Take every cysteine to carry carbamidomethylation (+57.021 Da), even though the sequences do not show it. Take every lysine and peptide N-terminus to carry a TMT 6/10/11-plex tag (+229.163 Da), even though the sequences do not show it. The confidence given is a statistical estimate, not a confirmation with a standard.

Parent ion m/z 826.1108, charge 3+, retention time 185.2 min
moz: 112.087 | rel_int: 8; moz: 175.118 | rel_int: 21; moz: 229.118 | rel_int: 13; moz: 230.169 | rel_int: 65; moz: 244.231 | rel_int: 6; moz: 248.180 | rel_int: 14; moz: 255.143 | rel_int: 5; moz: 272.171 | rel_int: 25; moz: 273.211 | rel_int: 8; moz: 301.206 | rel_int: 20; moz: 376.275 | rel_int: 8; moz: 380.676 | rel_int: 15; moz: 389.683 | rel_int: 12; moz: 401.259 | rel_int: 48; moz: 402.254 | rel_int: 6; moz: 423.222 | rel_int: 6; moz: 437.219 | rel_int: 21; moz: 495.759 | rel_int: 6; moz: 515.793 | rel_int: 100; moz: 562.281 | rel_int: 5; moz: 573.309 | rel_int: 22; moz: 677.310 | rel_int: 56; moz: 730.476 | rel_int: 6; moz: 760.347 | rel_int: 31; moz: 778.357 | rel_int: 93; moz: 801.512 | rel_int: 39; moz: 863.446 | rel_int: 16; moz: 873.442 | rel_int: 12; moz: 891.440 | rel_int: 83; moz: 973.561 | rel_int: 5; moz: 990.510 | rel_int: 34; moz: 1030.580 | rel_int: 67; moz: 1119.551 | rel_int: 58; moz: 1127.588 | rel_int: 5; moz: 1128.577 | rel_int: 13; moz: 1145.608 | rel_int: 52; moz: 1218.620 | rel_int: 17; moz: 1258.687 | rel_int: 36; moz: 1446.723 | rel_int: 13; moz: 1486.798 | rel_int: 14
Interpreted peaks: 175.118 = y1+ +R, 272.171 = y2+ +P, 730.476 = y4+ +TK, 801.512 = y5+ +A, 401.259 = y5++, 973.561 = y7+ +GD, 1030.580 = y8+ +G, 515.793 = y8++, 1145.608 = y9+ +N[+0.9840], 573.309 = y9++, 1258.687 = y10+ +L, 1486.798 = y12+ +EV, 301.206 = b1+ +A, 402.254 = b2+ +T, 562.281 = b3+ +C, 677.310 = b4+ +D, 778.357 = b5+ +T, 891.440 = b6+ +I, 990.510 = b7+ +V, 1119.551 = b8+ +E, 1218.620 = b9+ +V, 1446.723 = b11+ +LN[+0.9840], 255.143 = y2-NH3+, 1127.588 = y9-H2O+, 1128.577 = y9-NH3+, 760.347 = b5-H2O+, 273.211 = a1+, 863.446 = a6+, 229.118 = int(VE), 112.087 = imm. R-NH3, 230.169 = whole tag
Peptide call: ATCDTIVEVLN[+0.9840]GGDATKPR [high]
Chemical formula: C99[13C]8H180N26[15N]2O36S; Theoretical neutral mass: 2475.3045 Da; Explained intensity: 91%; Backbone bonds with an ion: 16 of 18; Observed mass: 2475.311 Da; Order not shown by the fragments: G13-D14, T16-K17

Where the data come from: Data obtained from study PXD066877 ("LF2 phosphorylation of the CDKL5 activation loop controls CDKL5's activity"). organism=Chlamydomonas reinhardtii. The study asks how the kinase CDKL5 (LF5) is activated by LF2 and how its loss changes cilia in Chlamydomonas. Purified flagella from wild type and lf5 mutant cells, along with CDKL5 mutant and rescued strains, were compared by TMT-labelled proteomics and phosphoproteomics. Each run holds a TMT mix of several strains. Conditions of this sample: method: TMT 6-plex, Q Exactive Plus. Digestion of the proteins employed trypsin. The fragments were produced by HCD.